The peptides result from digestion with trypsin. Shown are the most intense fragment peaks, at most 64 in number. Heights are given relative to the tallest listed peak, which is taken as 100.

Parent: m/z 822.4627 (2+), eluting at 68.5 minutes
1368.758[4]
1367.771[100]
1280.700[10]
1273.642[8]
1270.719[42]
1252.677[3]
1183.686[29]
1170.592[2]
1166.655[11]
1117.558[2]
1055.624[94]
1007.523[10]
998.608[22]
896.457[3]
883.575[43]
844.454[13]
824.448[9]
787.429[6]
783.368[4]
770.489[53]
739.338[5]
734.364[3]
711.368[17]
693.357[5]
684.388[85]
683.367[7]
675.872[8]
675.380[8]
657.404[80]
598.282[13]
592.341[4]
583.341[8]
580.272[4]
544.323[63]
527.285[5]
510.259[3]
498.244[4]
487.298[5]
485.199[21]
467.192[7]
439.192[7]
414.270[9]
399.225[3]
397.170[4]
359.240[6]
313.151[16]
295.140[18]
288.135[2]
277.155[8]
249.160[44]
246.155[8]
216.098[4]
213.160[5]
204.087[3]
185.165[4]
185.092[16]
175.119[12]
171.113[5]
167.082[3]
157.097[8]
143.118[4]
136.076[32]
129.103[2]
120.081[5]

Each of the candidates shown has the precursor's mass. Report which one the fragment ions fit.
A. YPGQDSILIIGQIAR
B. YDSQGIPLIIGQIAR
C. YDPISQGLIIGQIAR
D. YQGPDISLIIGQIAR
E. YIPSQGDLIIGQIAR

E, peptide YIPSQGDLIIGQIAR. Matched b and y ions stand at 8 for A, 8 for B, 8 for C, 8 for D and 16 for E.

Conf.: 99%
Marked peaks: y1 (175.119), y2 (246.155), y3 (359.240), y4 (487.298), y5 (544.323), y6 (657.404), y7 (770.489), y8 (883.575), y9 (998.608), y10 (1055.624), y11 (1183.686), y11^2 (592.341), y12 (1270.719), y13 (1367.771), y13^2 (684.388), b2 (277.155), y11-17 (1166.655), y11-18^2 (583.341), y13-18^2 (675.380), y13-17^2 (675.872), a2 (249.160), IG-28 internal (143.118), PS-28 internal (157.097), PS-18 internal (167.082), IG internal (171.113), PS internal (185.092), SQ internal (216.098), PSQ-18 internal (295.140), PSQ internal (313.151), GDLI internal (399.225), PSQGD internal (485.199), PSQGDL internal (598.282), immonium Y (136.076)